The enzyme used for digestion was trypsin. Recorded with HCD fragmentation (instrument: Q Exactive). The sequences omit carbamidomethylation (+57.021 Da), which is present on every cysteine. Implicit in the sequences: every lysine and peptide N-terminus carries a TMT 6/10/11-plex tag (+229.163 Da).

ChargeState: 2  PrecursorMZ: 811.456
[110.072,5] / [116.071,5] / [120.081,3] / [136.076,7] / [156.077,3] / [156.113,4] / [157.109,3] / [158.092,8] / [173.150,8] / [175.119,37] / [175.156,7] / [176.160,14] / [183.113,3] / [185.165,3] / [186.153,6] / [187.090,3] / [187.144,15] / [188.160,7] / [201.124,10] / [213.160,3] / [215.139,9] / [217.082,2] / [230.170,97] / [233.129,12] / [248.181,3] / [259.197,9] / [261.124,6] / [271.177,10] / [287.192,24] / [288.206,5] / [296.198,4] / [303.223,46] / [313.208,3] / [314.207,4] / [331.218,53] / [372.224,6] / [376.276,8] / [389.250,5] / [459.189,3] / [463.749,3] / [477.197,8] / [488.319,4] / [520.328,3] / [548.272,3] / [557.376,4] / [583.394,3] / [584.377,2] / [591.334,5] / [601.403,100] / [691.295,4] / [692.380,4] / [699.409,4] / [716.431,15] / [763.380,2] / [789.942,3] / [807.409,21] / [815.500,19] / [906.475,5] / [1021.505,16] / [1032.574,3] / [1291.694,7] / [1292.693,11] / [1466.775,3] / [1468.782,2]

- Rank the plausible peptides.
  #1 TPYTDVN(+0.98)IVTIR, 99%

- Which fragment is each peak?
  136.08 = imm. Y | 157.11 = y1-H2O | 158.09 = y1-NH3 | 175.12 = y1 | 183.11 = internal VT-H2O | 185.17 = internal IV-CO | 187.14 = internal TI-CO | 201.12 = internal VT | 213.16 = internal IV | 215.14 = internal TI | 217.08 = internal TD | 230.17 = whole tag | 233.13 = internal PY-CO | 261.12 = internal PY | 271.18 = y2-NH3 | 288.21 = y2 | 296.20 = internal IVT-H2O | 303.22 = a1 | 314.21 = internal IVT | 331.22 = b1 | 372.22 = y3-NH3 | 389.25 = y3 | 477.20 = internal PYTD | 488.32 = y4 | 583.39 = y5-H2O | 584.38 = y5-NH3 | 591.33 = b3 | 601.40 = y5 | 691.30 = internal PYTDVN(+0.98) | 692.38 = b4 | 699.41 = y6-NH3 | 716.43 = y6 | 807.41 = b5 | 815.50 = y7 | 906.48 = b6 | 1021.51 = b7 | 1291.69 = y11 | 1292.69 = y11 13C

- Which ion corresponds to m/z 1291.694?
  That peak, m/z 1291.694, is y11: the last 11 residues (PYTDVNIVTIR), charge 1+.

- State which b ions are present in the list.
  b1, b3, b4, b5, b6 and b7.